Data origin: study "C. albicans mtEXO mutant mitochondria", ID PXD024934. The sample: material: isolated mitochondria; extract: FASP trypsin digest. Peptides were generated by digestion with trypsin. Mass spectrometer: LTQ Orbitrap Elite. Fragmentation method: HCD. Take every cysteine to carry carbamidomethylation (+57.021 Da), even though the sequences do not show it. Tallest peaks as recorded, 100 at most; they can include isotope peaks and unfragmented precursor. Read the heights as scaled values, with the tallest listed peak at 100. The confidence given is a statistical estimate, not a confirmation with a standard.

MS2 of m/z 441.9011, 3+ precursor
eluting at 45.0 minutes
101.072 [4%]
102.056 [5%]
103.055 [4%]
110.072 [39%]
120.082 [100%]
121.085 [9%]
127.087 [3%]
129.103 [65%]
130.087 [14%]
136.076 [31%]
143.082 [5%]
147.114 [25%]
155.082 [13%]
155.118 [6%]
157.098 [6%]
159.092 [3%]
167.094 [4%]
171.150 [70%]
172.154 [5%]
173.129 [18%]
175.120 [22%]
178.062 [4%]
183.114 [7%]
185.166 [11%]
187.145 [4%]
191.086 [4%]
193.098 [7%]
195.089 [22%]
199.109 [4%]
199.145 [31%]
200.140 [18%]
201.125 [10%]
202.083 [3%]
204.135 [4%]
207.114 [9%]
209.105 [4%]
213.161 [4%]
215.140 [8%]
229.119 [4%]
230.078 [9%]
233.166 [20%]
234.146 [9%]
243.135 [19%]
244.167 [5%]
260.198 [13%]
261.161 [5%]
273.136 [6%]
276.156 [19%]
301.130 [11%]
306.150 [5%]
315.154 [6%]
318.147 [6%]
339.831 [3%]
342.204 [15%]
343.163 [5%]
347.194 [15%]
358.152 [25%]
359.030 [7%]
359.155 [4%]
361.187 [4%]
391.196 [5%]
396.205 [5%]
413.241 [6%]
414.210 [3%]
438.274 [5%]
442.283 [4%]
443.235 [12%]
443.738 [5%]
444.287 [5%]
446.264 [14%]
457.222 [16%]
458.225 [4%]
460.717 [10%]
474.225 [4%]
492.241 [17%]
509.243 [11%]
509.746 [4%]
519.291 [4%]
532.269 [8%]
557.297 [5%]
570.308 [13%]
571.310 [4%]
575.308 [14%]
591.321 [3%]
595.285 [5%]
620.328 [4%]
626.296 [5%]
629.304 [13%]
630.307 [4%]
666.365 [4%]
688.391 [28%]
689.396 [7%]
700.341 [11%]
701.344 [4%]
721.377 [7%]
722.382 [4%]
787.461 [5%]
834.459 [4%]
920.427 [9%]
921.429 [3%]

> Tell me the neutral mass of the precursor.
1322.681 Da = 3 × (m/z − 1.00728).

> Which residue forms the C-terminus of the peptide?
The residue is lysine (K).

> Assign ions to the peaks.
m/z 102.056: Imm-E
m/z 120.082: Imm-F
m/z 121.085: Imm-F isotope
m/z 129.103: y1-18
m/z 130.087: y1-17
m/z 147.114: y1
m/z 233.166: a2
m/z 234.146: y2
m/z 261.161: b2
m/z 361.187: y6^2+
m/z 474.225: y4-18
m/z 532.269: y9^2+
m/z 620.328: y5
m/z 721.377: y6
m/z 722.382: y6 isotope
m/z 834.459: y7

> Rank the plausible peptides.
  FINDLTKEESK (99%)

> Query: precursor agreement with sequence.
The expected m/z is 441.8979, making the error +7.3 ppm.

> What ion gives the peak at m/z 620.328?
The ion y5 gives the peak at m/z 620.328; it corresponds to the last 5 residues (KEESK), charge 1+.

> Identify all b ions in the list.
b2.

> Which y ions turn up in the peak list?
y1, y2, y5, y6, y7 and y9.